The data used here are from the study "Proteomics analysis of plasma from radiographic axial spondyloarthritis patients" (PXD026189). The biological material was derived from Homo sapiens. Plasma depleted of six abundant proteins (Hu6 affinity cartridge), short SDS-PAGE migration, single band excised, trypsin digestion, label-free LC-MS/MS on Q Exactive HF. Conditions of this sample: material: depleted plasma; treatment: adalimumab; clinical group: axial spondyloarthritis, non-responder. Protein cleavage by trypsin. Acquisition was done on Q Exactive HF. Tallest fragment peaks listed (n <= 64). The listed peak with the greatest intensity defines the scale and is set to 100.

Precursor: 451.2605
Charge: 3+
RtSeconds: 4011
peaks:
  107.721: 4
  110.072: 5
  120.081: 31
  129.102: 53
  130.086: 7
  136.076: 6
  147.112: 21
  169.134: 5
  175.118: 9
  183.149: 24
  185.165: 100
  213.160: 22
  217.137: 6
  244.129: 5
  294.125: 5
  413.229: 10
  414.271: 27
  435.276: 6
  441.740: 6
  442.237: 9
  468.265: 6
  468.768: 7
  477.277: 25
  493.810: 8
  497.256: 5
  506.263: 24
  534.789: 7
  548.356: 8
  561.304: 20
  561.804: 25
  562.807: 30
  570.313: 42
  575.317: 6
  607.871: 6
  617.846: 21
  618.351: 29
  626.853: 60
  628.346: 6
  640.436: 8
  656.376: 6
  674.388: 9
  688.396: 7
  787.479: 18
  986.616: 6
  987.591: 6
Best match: no peptide assigned